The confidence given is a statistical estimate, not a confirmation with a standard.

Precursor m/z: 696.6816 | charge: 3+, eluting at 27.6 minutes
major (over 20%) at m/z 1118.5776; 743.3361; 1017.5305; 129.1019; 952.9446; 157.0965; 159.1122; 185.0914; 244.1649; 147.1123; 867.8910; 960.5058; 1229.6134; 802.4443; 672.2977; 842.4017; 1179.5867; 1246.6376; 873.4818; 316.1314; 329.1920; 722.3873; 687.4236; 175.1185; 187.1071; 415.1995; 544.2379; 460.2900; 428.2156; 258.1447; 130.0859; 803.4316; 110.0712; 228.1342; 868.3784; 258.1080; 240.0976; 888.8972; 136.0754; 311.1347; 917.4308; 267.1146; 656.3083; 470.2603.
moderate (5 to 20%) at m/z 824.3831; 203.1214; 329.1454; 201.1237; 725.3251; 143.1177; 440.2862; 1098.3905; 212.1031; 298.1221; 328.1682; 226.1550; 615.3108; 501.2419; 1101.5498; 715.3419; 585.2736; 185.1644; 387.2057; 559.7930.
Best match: SPMVEQAVQTGSADNLNAKK, 98%
Mods: none | Formula: C86H146N26O32S | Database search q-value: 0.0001 | Species: Homo sapiens | Observed mass: 2087.023 Da | Residues the ladder does not order: S1-P2, N15-L16, N17-K19
Fragment ions:
  147.1123 y1
  460.2900 y4
  687.4236 y6
  802.4443 y7
  873.4818 y8
  960.5058 y9
  1017.5305 y10
  1118.5776 y11
  559.7930 y11^2
  1246.6376 y12
  185.0914 b2
  316.1314 b3
  415.1995 b4
  544.2379 b5
  672.2977 b6
  743.3361 b7
  842.4017 b8
  129.1019 y1-18
  130.0859 y1-17
  1101.5498 y11-17
  1229.6134 y12-17
  615.3108 y12-17^2
  298.1221 b3-18
  725.3251 b7-18
  824.3831 b8-18
  157.0965 a2
  387.2057 a4
  715.3419 a7
  228.1342 int. VQ
  240.0976 int. EQ-18
  258.1080 int. EQ
  311.1347 int. EQA-18
  328.1682 int. PMV
  329.1454 int. EQA
  428.2156 int. VEQA
  656.3083 int. PMVEQA

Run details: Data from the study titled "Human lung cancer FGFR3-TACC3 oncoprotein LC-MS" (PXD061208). Biological source: Homo sapiens. Conditions of this sample: strain: A549; material: cell lysate immunoprecipitate; genotype: FGFR3 overexpression; extract: anti-FLAG immunoprecipitation. Enzymatic digestion was performed using trypsin. These are HCD spectra acquired on Orbitrap Exploris 480.